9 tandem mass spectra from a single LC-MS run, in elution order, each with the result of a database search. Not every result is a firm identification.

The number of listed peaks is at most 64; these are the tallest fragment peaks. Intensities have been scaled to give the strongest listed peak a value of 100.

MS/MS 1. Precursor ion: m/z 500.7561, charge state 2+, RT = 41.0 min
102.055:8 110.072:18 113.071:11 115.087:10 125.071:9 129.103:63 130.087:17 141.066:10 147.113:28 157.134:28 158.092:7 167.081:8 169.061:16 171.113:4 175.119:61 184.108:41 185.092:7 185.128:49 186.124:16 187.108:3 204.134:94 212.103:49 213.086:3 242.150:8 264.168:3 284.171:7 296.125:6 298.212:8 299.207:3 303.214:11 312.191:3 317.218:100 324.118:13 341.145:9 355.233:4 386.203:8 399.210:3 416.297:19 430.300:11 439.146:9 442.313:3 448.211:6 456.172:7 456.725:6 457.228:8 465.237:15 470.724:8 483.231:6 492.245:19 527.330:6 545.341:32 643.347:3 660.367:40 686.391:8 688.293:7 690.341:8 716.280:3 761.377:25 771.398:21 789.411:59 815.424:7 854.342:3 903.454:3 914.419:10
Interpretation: [Delta:H(2)C(2)]-ANEDELKR (confidence 75%)
Observed mass: 999.498 Da
Peaks accounted for:
175.119	y1
789.411	y6
212.103	b2
184.108	a2
660.367	y5
545.341	y4
771.398	y6-H2O
492.245	p-NH3²⁺
416.297	y3
324.118	b3-NH3
303.214	y2
439.146	b4-NH3
341.145	b3
102.055	Imm-E
386.203	y6-H2O²⁺
158.092	y1-NH3
456.172	b4
527.330	y4-H2O
643.347	y5-NH3
264.168	y4-H2O²⁺
903.454	y7

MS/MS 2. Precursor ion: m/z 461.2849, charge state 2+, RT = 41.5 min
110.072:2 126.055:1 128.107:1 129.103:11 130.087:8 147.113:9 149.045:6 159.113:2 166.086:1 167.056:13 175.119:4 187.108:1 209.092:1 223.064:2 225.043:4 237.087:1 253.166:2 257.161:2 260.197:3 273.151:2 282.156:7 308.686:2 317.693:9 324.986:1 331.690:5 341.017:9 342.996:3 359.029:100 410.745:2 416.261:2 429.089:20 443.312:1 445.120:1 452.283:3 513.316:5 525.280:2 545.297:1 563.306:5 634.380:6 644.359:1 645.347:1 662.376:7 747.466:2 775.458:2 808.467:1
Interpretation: [Acetyl]-LRHNVIK (confidence 25%)
Observed mass: 920.555 Da
Peaks accounted for:
129.103	y1-H2O
147.113	y1
130.087	y1-NH3
282.156	b4²⁺
662.376	b5
634.380	a5
563.306	b4
331.690	b5²⁺
260.197	y2
452.283	p-H2O²⁺
747.466	a6
110.072	Imm-H
273.151	b4-H2O²⁺
775.458	b6
645.347	b5-NH3
644.359	b5-H2O
128.107	a1
545.297	b4-H2O

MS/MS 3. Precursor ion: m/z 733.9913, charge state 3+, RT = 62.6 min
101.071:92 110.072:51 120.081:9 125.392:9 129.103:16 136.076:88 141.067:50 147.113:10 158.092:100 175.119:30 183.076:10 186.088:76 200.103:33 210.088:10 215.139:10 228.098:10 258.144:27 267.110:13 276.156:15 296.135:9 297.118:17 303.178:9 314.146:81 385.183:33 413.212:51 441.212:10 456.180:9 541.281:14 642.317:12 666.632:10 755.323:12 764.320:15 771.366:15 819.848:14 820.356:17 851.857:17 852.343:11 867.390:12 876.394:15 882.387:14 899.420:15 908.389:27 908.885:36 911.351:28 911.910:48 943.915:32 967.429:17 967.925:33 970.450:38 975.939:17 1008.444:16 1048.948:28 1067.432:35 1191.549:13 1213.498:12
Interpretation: NAQAIEDM[Oxidation]VGYAQETQHEK + a sodium ion in place of a proton (+21.982 Da) (site open) (confidence 90%)
Protein match: 26S proteasome non-ATPase regulatory subunit 1 (PSMD1, Q99460); Observed mass: 2198.952 Da
Peaks accounted for:
158.092	a2
101.071	Imm-Q
136.076	Imm-Y
314.146	b3
186.088	b2
110.072	Imm-H
413.212	y3
911.910	y16-CH4SO²⁺
970.450	y8
908.885	y15²⁺ M+1
1067.432	b10
385.183	b4
200.103	internal AQ
943.915	y16²⁺
911.351	b8
258.144	y2-H2O
908.389	y15²⁺
851.857	y14²⁺
297.118	b3-NH3
129.103	y1-H2O
771.366	y6
876.394	y15-CH4SO²⁺
899.420	y7
276.156	y2
764.320	b7
882.387	y7-NH3
541.281	y4
267.110	internal HE
1213.498	b11-NH3
642.317	y5
147.113	y1
441.212	y7-H2O²⁺
296.135	b3-H2O

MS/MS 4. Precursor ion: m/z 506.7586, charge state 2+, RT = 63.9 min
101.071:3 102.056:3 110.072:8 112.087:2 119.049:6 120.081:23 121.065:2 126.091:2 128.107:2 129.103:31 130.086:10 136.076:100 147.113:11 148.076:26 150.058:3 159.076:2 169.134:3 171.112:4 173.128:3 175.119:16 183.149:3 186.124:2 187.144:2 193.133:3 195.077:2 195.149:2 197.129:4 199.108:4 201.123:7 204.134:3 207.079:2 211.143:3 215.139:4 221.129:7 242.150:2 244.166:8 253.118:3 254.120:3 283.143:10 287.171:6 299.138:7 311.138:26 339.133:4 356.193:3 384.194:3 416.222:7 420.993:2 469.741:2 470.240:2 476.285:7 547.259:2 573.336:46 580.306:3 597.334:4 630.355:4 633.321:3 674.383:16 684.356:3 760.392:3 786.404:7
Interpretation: [Acetyl]-KANLQYYA (confidence 45%)
Observed mass: 1011.503 Da
Peaks accounted for:
136.076	Imm-Y
597.334	b5
171.112	b1
101.071	Imm-Q
356.193	b3
580.306	b5-NH3
760.392	b6
253.118	y2
242.150	b2

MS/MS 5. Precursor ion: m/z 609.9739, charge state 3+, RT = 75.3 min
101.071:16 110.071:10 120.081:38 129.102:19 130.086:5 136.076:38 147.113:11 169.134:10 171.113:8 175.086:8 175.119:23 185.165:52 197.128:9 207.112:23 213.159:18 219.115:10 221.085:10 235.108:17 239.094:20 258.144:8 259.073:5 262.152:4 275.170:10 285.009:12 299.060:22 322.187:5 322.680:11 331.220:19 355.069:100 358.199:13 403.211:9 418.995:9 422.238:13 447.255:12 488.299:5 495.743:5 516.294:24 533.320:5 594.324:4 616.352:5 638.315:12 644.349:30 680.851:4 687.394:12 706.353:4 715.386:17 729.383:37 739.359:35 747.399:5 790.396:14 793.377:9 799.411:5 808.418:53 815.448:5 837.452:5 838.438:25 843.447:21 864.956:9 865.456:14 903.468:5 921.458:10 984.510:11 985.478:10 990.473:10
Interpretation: [Acetyl]-RFGIQAQM[Oxidation]VTTDFQK (confidence 70%)
Observed mass: 1826.900 Da
Peaks accounted for:
120.081	Imm-F
739.359	y6
644.349	b5
838.438	y7
516.294	b4
843.447	b7
129.102	y1-H2O
715.386	b6
101.071	Imm-Q
422.238	y3
358.199	b6²⁺
638.315	y5
687.394	a6
322.680	b5²⁺
147.113	y1
985.478	y8
275.170	y2
990.473	b8
403.211	b3
258.144	y2-NH3
616.352	a5
130.086	y1-NH3
495.743	b8²⁺
815.448	a7
488.299	a4

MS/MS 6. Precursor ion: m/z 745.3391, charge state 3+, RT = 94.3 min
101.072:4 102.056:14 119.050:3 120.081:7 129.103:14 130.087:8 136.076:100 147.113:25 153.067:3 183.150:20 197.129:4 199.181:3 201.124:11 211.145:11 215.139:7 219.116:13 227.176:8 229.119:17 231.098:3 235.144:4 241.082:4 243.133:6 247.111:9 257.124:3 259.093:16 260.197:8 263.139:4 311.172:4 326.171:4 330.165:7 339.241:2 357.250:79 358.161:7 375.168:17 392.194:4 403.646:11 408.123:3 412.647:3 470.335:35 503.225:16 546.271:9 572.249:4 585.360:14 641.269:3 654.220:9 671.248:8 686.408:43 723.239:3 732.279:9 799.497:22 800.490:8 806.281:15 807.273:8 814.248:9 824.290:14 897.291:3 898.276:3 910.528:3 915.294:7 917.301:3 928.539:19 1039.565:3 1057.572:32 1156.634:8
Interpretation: M[Oxidation]VQQC[Trioxidation]C[Carbamidomethyl]TYVEEITDLPIK (confidence 90%)
Modified residues: oxidation on M1, trioxidation on C5 and carbamidomethylation on C6; Protein match: 26S proteasome non-ATPase regulatory subunit 12 (PSMD12, O00232); Observed mass: 2232.995 Da
Peaks accounted for:
136.076	Imm-Y
357.250	y3
686.408	y6
470.335	y4
1057.572	y9
147.113	y1
799.497	y7
183.150	internal LP-CO
928.539	y8
229.119	internal VE
375.168	b3
503.225	b4
259.093	internal EE
129.103	y1-H2O
585.360	y5
102.056	Imm-E
219.116	a2
211.145	internal LP
201.124	internal VE-CO
814.248	b6
247.111	b2
654.220	b5
130.087	y1-NH3
1156.634	y10
260.197	y2
358.161	internal VEE
215.139	internal IT
330.165	internal ITD
915.294	b7
243.133	internal EI
241.082	internal EE-H2O
263.139	internal YV
197.129	internal IT-H2O
101.072	Imm-Q
311.172	b3-CH4SO
235.144	internal YV-CO
326.171	internal DLP
1039.565	y9-H2O
231.098	internal EE-CO
897.291	b7-H2O
910.528	y8-H2O
898.276	b7-NH3
257.124	internal QQ
339.241	y3-H2O

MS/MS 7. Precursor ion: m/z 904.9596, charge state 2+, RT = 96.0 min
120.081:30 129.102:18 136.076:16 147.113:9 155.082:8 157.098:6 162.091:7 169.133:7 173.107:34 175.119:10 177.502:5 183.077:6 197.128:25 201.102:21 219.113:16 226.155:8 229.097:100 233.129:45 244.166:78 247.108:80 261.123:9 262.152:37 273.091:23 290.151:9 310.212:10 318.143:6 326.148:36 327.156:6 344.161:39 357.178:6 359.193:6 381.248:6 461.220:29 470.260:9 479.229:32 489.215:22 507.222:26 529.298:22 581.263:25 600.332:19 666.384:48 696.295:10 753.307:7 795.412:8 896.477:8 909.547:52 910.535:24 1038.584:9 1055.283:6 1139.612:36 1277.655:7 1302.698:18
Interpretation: [Acetyl]-FGPYYTEPVIAGLDPK (confidence 90%)
Modified residues: acetylation on the N-terminus; Protein match: Proteasome subunit beta type-3 (PSMB3, P49720); Observed mass: 1807.905 Da
Peaks accounted for:
229.097	b2-H2O
247.108	b2
244.166	y2
909.547	y9
233.129	internal PY-CO
344.161	b3
326.148	b3-H2O
479.229	a4
120.081	Imm-F
507.222	b4
197.128	internal PV
529.298	y5
489.215	b4-H2O
600.332	y6
1302.698	y12
129.102	y1-H2O
219.113	a2
136.076	Imm-Y
310.212	internal PVI
147.113	y1
1038.584	y10
261.123	internal PY
155.082	internal GP
226.155	y2-H2O
162.091	a1
169.133	internal PV-CO
318.143	internal GPY
357.178	internal AGLD
381.248	internal PVIA
359.193	y3

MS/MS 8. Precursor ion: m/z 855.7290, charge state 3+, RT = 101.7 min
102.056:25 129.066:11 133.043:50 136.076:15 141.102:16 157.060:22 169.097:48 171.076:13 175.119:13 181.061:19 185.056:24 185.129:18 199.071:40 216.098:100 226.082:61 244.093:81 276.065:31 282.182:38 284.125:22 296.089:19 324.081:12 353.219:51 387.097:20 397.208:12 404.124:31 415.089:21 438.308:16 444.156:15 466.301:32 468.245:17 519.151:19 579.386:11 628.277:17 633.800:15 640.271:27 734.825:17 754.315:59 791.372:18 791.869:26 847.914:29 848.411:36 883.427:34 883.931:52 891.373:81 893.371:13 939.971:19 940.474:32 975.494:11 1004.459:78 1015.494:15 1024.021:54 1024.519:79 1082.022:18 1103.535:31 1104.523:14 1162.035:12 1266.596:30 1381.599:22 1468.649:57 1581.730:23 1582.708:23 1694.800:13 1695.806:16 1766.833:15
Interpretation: NEC[Carbamidomethyl]DPALALLSDYVLHNSNTM[Dioxidation]R (confidence 85%)
Modified residues: carbamidomethylation on C3 and dioxidation on M21; Protein match: 26S proteasome non-ATPase regulatory subunit 2 (PSMD2, Q13200); Observed mass: 2564.165 Da
Peaks accounted for:
216.098	a2
244.093	b2
891.373	y7
1024.519	y18²⁺ M+1
1004.459	y8
226.082	b2-H2O
754.315	y6
1468.649	y12
1024.021	y18²⁺
883.931	y15²⁺ M+1
353.219	internal PALA
133.043	Imm-C(cam)
169.097	internal PA
282.182	internal PAL
848.411	y14²⁺ M+1
883.427	y15²⁺
466.301	internal PALAL
940.474	y16²⁺ M+1
404.124	b3
276.065	internal C[Carbamidomethyl]D
1103.535	y9
1266.596	y10
847.914	y14²⁺
640.271	y5
791.869	y13²⁺ M+1
102.056	Imm-E
1581.730	y13
284.125	internal DPA
387.097	b3-NH3
519.151	b4
939.971	y16²⁺
185.129	internal AL
791.372	y13²⁺
734.825	y12²⁺
141.102	internal PA-CO
1695.806	y14 M+1
444.156	internal C[Carbamidomethyl]DPA
136.076	Imm-Y
633.800	y10²⁺
1015.494	y18-NH3²⁺
175.119	y1
1694.800	y14
397.208	internal DPAL
579.386	internal PALALL
975.494	y17²⁺

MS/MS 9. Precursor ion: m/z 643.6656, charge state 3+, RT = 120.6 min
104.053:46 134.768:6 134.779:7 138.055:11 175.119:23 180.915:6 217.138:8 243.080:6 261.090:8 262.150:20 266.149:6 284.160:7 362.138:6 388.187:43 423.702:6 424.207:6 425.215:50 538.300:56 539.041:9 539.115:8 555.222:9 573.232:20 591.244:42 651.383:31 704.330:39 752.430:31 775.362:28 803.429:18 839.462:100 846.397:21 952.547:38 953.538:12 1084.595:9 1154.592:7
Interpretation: [Acetyl]-AM[Oxidation]TTGAIAAMLSTILYSR (confidence 85%)
Modified residues: acetylation on the N-terminus and oxidation on M2; Protein match: Proteasome subunit beta type-1 (PSMB1, P20618); Observed mass: 1927.975 Da
Peaks accounted for:
839.462	y7
538.300	y4
425.215	y3
104.053	Imm-M
591.244	b6
704.330	b7
952.547	y8
651.383	y5
752.430	y6
775.362	b8
175.119	y1
846.397	b9
262.150	y2
573.232	b6-H2O
261.090	b2
243.080	b2-H2O
362.138	b3

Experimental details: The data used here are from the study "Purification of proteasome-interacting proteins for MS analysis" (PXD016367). In terms of species, the sample is from Homo sapiens. Formaldehyde cross-linking, lysis with bortezomib, anti-FLAG agarose pull-down, 3xFLAG peptide elution, decrosslinking in LDS buffer, short SDS-PAGE, in-gel trypsin digestion, LC-MS/MS on Q Exactive. Sample conditions: strain: HCT116; material: cells; genotype: PSMD6-EGFP-3xFLAG knock-in (homozygous); treatment: formaldehyde cross-linking 0.2%; extract: anti-FLAG pull-down, FLAG peptide elution. The proteins had been digested by trypsin. Acquired on Q Exactive with HCD.